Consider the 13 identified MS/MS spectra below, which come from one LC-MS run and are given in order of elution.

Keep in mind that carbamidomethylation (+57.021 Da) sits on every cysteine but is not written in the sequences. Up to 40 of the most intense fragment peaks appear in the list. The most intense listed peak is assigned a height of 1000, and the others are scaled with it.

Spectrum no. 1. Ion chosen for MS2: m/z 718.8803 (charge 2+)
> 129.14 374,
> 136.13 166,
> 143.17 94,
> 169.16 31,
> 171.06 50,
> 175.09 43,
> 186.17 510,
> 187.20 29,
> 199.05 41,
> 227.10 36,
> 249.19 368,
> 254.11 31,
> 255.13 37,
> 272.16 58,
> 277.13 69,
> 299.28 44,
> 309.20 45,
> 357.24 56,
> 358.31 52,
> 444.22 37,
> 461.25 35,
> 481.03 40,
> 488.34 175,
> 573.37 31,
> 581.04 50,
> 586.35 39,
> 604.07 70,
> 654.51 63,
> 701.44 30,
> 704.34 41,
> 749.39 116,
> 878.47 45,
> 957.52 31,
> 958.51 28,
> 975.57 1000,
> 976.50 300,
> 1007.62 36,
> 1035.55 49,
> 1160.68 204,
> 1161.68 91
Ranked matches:
1. YIGKPEYSNLPR | 99%
Modifications: none
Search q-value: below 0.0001
Precursor neutral mass: 1435.746 Da
Residues whose order the peaks leave open: Y1-I2, G3-K4, S8-L10
Ion assignments: 175.09 = y1; 249.19 = a2; 254.11 = y2-H2O; 255.13 = y2-NH3; 272.16 = y2; 277.13 = b2; 444.22 = b4-H2O; 488.34 = y8^2+; 581.04 = y10^2+; 586.35 = y5; 749.39 = y6; 878.47 = y7; 957.52 = y8-H2O; 975.57 = y8; 976.50 = y8 M+1; 1035.55 = b9-NH3; 1160.68 = y10; 1161.68 = y10 M+1

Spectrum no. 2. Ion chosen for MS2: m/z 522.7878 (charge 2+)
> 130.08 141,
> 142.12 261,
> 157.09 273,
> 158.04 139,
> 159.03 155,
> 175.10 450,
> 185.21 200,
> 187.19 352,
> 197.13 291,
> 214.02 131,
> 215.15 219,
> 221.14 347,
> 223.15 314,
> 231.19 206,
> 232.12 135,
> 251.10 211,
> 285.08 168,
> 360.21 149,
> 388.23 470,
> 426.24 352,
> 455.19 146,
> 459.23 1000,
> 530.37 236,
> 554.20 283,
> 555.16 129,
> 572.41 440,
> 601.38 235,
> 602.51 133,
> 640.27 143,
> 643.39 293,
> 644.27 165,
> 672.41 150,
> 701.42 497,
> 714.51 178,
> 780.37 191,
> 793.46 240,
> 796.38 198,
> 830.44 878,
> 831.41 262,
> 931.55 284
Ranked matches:
1. LTEELAGGVR | 99%
Modifications: none
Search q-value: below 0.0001
Precursor neutral mass: 1043.561 Da
Residues whose order the peaks leave open: G8-V9
Ion assignments: 157.09 = y1-H2O; 175.10 = y1; 187.19 = a2; 197.13 = b2-H2O; 215.15 = b2; 388.23 = y4; 455.19 = b4-H2O; 459.23 = y5; 572.41 = y6; 701.42 = y7; 714.51 = b7; 830.44 = y8; 831.41 = y8 M+1; 931.55 = y9

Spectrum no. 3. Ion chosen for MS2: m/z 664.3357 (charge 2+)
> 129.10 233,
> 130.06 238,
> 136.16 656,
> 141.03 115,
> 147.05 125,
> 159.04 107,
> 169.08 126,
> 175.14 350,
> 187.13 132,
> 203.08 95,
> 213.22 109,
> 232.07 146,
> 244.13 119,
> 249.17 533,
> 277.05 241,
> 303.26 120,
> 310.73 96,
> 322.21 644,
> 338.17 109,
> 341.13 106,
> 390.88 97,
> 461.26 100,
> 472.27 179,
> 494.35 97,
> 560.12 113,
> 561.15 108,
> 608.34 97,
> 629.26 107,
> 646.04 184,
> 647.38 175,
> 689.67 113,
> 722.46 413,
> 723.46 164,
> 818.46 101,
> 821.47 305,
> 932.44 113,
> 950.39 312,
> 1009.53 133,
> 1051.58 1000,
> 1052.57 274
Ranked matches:
1. IYTEVNNGVYR | 99%
Modifications: none
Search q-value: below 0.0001
Precursor neutral mass: 1326.657 Da
Residues whose order the peaks leave open: I1-Y2, G8-V9
Ion assignments: 136.16 = immonium Y; 175.14 = y1; 249.17 = a2; 277.05 = b2; 338.17 = y2; 494.35 = y4; 608.34 = y5; 722.46 = y6; 723.46 = y6 M+1; 821.47 = y7; 932.44 = y8-H2O; 950.39 = y8; 1051.58 = y9; 1052.57 = y9 M+1

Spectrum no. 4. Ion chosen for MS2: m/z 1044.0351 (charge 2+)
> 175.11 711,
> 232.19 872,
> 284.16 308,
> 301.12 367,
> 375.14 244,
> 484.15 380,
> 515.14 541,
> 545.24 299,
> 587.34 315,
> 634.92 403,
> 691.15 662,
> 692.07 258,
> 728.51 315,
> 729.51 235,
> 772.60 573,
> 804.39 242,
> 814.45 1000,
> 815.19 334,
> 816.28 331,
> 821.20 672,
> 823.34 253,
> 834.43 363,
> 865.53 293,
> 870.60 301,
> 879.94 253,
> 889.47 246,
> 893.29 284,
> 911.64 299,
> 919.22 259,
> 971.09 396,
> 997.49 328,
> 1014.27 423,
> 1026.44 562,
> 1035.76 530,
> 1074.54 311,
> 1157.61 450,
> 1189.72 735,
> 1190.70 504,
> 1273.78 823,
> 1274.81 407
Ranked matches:
1. GREGDLADGIVVTPSHNPPR | 90%
Modifications: none
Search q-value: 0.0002
Precursor neutral mass: 2086.056 Da
Residues whose order the peaks leave open: G1-D5, L6-D8, G9-T13, S15-P19
Ion assignments: 175.11 = y1; 515.14 = b5; 691.15 = b14^2+; 804.39 = y7; 814.45 = b8; 1273.78 = y12; 1274.81 = y12 M+1

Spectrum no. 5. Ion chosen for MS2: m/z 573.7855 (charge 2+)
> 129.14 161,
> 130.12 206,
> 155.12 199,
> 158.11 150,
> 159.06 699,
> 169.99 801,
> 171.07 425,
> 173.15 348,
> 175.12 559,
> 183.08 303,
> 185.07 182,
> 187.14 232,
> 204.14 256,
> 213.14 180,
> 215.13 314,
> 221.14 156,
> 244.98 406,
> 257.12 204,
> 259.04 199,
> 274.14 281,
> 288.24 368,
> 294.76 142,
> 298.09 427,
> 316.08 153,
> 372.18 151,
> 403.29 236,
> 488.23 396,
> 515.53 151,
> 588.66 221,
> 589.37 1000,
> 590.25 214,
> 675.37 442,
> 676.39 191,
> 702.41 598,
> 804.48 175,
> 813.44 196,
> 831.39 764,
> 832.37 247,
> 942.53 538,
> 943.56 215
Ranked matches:
1. EADELTAELR | 99%
Modifications: none
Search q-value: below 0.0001
Precursor neutral mass: 1145.556 Da
Residues whose order the peaks leave open: E1-D3, A7-E8
Ion assignments: 158.11 = y1-NH3; 173.15 = a2; 175.12 = y1; 183.08 = b2-H2O; 288.24 = y2; 298.09 = b3-H2O; 316.08 = b3; 488.23 = y4; 589.37 = y5; 590.25 = y5 M+1; 702.41 = y6; 813.44 = y7-H2O; 831.39 = y7; 832.37 = y7 M+1

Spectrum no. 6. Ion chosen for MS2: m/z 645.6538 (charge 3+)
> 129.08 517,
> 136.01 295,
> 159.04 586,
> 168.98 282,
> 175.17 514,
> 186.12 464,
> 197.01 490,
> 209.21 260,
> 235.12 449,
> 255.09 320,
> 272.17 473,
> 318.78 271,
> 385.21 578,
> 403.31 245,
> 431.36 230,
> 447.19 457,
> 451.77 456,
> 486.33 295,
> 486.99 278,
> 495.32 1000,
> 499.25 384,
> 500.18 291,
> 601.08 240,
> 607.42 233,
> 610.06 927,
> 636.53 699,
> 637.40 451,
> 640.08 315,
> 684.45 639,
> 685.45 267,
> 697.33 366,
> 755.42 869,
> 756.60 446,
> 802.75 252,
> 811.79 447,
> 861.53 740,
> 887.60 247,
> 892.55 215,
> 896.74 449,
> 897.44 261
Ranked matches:
1. [+42.0106]-TAVNDRPDTTWHNPLR | 90%
Modifications: acetylation on the N-terminus
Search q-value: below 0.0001
Precursor neutral mass: 1933.940 Da
Residues whose order the peaks leave open: A2-V3, N4-D5, R6-W11, P14-L15
Ion assignments: 159.04 = immonium W; 175.17 = y1; 318.78 = y5^2+; 385.21 = y3; 499.25 = y4; 636.53 = y5; 697.33 = y11^2+; 811.79 = y13^2+; 887.60 = y15-H2O^2+; 896.74 = y15^2+

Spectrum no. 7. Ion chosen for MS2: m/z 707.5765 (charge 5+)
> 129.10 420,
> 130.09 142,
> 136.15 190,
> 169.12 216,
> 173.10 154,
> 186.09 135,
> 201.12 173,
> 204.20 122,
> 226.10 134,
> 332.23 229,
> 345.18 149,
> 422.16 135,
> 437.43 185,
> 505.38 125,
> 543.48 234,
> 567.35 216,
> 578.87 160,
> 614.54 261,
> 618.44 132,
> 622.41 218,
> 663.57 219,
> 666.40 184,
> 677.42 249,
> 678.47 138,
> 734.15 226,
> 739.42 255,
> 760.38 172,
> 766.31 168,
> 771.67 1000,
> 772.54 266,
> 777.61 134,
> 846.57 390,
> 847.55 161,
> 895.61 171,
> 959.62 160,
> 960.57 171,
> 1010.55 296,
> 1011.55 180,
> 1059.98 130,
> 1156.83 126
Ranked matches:
1. KQGPGVVTAGDIVPPAGVTVHNPDMHIATLNDKGK | 90%
Modifications: none
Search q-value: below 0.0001
Precursor neutral mass: 3532.846 Da
Residues whose order the peaks leave open: K1-V6, T8-D11, I12-V13, A16-H21, N22-D24, M25-H26, A28-D32, G34-K35
Ion assignments: 129.10 = y1-H2O or b2^2+; 186.09 = y2-H2O; 204.20 = y2; 332.23 = y3; 567.35 = b6; 614.54 = y11^2+; 666.40 = b7; 739.42 = a8 or y21^3+; 771.67 = y22^3+; 777.61 = y14^2+; 846.57 = y8; 847.55 = y8 M+1; 895.61 = b10 or y16^2+; 959.62 = y9; 1010.55 = b11; 1011.55 = b11 M+1; 1059.98 = y20^2+; 1156.83 = y22^2+

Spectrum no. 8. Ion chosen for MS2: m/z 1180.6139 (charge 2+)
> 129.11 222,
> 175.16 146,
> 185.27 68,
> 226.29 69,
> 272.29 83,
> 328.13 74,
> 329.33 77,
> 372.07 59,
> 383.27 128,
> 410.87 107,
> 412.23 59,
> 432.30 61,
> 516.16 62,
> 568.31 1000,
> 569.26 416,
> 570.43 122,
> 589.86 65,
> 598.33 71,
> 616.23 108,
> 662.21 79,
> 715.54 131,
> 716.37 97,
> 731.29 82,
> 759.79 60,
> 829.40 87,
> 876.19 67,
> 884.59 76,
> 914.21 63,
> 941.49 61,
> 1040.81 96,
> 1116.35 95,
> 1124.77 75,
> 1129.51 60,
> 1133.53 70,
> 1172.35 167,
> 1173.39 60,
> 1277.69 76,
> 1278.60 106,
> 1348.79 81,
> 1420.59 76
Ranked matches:
1. EDGAKDVIIAATHGVLSDPAPQR | 90%
Modifications: none
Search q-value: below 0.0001
Precursor neutral mass: 2359.213 Da
Residues whose order the peaks leave open: D2-D6, T12-D18, P19-Q22
Ion assignments: 175.16 = y1; 383.27 = y3-NH3; 568.31 = y5; 569.26 = y5 M+1; 598.33 = b6-H2O; 616.23 = b6; 715.54 = b7; 941.49 = b9; 1116.35 = y22^2+; 1277.69 = y12; 1348.79 = y13

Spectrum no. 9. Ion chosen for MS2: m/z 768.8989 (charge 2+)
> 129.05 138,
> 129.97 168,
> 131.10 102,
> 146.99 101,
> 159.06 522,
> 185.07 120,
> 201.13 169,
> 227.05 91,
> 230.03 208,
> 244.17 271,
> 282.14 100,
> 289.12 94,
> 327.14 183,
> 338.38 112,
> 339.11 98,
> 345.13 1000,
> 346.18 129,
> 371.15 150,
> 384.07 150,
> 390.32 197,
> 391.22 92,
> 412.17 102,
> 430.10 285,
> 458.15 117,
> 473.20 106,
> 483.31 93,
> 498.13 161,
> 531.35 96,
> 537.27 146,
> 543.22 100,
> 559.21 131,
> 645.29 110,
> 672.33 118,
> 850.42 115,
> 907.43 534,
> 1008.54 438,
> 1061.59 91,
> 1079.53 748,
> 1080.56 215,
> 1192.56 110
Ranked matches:
1. TGADIATGAELFTAAK | 99%
Modifications: none
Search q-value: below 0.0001
Precursor neutral mass: 1535.783 Da
Residues whose order the peaks leave open: T1-G2, A9-L11
Ion assignments: 129.05 = y1-H2O; 129.97 = y1-NH3; 146.99 = y1; 159.06 = b2; 201.13 = y2-NH3; 230.03 = b3; 289.12 = y3; 327.14 = b4-H2O; 345.13 = b4; 390.32 = y4; 430.10 = a5; 458.15 = b5; 531.35 = y11-H2O^2+; 537.27 = y5; 645.29 = y13-H2O^2+; 850.42 = y8; 907.43 = y9; 1008.54 = y10; 1061.59 = y11-H2O; 1079.53 = y11; 1080.56 = y11 M+1; 1192.56 = y12

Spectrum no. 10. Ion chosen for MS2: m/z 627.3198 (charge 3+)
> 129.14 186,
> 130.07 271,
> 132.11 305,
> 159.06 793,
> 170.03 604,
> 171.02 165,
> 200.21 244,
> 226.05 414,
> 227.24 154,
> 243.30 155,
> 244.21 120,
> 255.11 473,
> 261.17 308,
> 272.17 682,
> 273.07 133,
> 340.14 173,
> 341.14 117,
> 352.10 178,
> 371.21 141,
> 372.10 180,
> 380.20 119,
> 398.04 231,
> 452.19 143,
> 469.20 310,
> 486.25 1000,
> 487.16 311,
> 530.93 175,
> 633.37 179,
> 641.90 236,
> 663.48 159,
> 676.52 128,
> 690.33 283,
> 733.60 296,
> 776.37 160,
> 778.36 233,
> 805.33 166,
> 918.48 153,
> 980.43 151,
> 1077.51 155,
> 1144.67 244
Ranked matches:
1. WLDPSHGGINLGFPQNK | 90%
Modifications: none
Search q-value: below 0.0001
Precursor neutral mass: 1878.938 Da
Residues whose order the peaks leave open: W1-D3, P4-H6, G7-N10, P14-Q15, N16-K17
Ion assignments: 129.14 = y1-H2O; 130.07 = y1-NH3; 159.06 = immonium W; 261.17 = y2; 272.17 = a2; 371.21 = y3-H2O; 372.10 = y3-NH3; 469.20 = y4-NH3; 486.25 = y4; 487.16 = y4 M+1; 633.37 = y5; 690.33 = y6; 733.60 = y14^2+; 1077.51 = b10; 1144.67 = y11

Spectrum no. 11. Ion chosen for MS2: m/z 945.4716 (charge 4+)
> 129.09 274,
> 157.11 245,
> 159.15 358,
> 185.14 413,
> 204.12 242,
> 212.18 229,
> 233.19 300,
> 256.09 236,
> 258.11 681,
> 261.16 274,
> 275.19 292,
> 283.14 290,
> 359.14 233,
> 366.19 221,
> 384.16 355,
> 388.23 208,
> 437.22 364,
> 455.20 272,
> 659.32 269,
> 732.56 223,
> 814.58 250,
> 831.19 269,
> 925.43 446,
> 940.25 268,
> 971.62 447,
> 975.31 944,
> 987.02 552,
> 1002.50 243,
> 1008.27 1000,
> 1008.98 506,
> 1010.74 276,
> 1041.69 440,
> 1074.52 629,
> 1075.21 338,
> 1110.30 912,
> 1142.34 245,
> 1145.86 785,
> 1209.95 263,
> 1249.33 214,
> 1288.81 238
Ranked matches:
1. AGATTAWVPSPTAATLHAM[+15.9949]HYHQVDVFAVQSELAGK | 90%
Modifications: oxidation on M19
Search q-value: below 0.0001
Precursor neutral mass: 3777.857 Da
Residues whose order the peaks leave open: A1-G2, A3-W7, P9-A14, T15-L16, H17-A28, Q30-E32, G35-K36
Ion assignments: 129.09 = b2; 159.15 = immonium W; 204.12 = y2; 275.19 = y3; 283.14 = b4-H2O; 384.16 = b5-H2O; 388.23 = y4; 455.20 = b6-H2O; 659.32 = b7; 732.56 = y7; 814.58 = y15^2+ or y8-NH3; 831.19 = y8; 1008.27 = y28^3+; 1142.34 = y20^2+; 1249.33 = y22^2+

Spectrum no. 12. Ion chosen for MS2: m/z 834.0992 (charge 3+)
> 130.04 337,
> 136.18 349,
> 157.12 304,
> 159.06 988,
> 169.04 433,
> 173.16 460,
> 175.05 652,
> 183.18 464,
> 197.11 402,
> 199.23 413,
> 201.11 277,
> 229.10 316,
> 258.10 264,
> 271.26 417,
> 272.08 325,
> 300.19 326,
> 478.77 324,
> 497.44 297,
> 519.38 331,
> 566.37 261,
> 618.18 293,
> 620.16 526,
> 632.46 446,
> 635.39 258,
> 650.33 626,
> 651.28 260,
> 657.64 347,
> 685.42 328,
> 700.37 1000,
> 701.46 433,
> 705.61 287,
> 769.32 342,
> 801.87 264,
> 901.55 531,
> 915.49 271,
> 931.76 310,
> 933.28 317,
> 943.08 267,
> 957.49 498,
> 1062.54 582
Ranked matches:
1. VPVFSGHSLSINAEFSQPISVER | 90%
Modifications: none
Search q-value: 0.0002
Precursor neutral mass: 2499.276 Da
Residues whose order the peaks leave open: V1-P2, V3-G6, H7-N12, A13-E14, S16-Q17, P18-E22
Ion assignments: 157.12 = y1-H2O; 169.04 = a2; 175.05 = y1; 197.11 = b2; 497.44 = b10-H2O^2+; 620.16 = b12^2+; 700.37 = y6; 701.46 = y6 M+1; 915.49 = y8; 957.49 = y17^2+; 1062.54 = y9

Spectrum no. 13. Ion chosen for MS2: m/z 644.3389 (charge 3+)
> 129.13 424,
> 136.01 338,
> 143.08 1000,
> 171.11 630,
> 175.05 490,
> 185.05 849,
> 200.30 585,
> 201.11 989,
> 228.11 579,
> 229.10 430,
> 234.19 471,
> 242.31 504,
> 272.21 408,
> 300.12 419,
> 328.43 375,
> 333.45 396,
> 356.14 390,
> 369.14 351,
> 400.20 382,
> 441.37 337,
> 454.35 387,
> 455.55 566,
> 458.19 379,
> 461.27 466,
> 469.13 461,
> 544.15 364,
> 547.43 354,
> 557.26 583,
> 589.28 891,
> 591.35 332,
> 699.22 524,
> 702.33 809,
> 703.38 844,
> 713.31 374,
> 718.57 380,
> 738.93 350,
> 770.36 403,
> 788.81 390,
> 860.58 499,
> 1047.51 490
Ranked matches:
1. AVAEADVNIDMVLQNISK at M+1 | 90%
Modifications: none
Precursor neutral mass: 1929.995 Da (M+1 peak)
Residues whose order the peaks leave open: A1-V2, A3-D6, V7-N8, D10-V12, N15-I16, S17-K18
Ion assignments: 129.13 = y1-H2O; 143.08 = a2; 171.11 = b2; 234.19 = y2; 461.27 = y4; 557.26 = b6; 589.28 = y5; 702.33 = y6; 770.36 = b8; 1047.51 = y9

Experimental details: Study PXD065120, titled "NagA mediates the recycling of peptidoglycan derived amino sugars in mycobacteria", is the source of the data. The sample originates from Mycolicibacterium smegmatis. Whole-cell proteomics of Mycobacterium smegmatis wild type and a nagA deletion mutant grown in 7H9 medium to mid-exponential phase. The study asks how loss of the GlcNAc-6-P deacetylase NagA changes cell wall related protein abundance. Sample conditions: material: whole cells; medium: Middlebrook 7H9; time: mid-exponential phase (OD600 0.8); genotype: nagA deletion mutant. The proteins underwent trypsin digestion. Mass spectrometer: Orbitrap Fusion. Fragment m/z values are accurate only to about 0.5.